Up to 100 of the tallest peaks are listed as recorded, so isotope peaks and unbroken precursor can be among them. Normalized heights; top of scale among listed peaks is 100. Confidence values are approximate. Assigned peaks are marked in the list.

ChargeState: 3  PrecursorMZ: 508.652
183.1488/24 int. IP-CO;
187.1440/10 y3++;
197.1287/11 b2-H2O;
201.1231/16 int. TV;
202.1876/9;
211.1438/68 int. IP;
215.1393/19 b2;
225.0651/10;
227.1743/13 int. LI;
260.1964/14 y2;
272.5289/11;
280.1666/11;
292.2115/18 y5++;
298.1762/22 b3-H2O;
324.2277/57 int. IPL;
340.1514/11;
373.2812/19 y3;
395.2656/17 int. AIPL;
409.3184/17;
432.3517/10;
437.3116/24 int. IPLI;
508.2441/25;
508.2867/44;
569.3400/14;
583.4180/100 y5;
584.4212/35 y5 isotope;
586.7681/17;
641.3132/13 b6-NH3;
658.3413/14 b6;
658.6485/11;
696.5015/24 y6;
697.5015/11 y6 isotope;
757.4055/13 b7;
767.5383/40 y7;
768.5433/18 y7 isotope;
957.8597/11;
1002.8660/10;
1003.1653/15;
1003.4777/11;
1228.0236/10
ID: LTTVENVAIPLILK - 99%
Molecular formula: C71H126N16O20
Calculated monoisotopic mass: 1522.9334 Da
Explained intensity: 71%
Cleavages seen: 7 of 13
Protein: ABC-type export system, ATP-binding subunit (CT0552, Q8KEY0)
Residues: 103-116
Species: Chlorobaculum tepidum
Precursor neutral mass: 1522.934 Da
Residues the ladder does not order: L1-T2, T3-N6, P10-L11, L13-K14

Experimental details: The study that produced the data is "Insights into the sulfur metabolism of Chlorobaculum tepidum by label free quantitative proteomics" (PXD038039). Source organism: Chlorobaculum tepidum TLS. Conditions of this sample: material: whole cell lysate; time: 40 hours post incubation. Digested with trypsin. Fragmentation method: HCD.